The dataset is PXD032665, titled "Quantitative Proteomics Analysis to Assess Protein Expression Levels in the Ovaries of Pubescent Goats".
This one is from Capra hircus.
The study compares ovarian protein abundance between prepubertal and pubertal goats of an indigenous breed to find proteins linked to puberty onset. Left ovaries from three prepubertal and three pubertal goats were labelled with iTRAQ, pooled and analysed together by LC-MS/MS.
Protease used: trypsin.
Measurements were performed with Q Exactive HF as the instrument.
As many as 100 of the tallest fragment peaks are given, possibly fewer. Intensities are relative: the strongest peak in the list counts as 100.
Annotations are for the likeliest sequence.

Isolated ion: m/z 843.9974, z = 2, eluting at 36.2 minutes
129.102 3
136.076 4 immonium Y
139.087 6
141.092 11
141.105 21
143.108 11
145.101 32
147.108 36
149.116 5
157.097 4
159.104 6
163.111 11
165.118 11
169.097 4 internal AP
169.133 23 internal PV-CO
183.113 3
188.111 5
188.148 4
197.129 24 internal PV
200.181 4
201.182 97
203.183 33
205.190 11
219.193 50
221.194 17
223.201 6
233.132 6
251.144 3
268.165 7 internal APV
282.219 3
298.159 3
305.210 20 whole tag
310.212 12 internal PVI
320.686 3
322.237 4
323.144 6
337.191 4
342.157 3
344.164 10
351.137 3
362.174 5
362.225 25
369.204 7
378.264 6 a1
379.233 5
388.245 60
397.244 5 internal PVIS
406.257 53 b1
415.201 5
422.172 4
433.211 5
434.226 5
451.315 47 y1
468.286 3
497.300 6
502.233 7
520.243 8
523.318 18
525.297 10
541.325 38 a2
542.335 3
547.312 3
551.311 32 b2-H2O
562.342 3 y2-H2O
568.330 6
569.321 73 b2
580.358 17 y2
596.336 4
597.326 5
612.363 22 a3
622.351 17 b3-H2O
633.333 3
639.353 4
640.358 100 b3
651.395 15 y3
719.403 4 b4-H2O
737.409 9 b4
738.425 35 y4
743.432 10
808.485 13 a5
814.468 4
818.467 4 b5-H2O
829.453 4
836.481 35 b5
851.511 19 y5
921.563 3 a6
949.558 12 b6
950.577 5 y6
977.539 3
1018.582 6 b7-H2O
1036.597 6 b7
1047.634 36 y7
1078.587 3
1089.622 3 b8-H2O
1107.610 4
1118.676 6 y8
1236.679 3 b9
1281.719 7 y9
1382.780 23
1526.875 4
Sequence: (+304.21)-TYAPVISAEK(+304.21)
Confidence in the match: almost certain
Calculated mass: 1685.9813 Da | Explained intensity: 51% | Peptide ends: one end was not made by the enzyme | Order taken from the database: none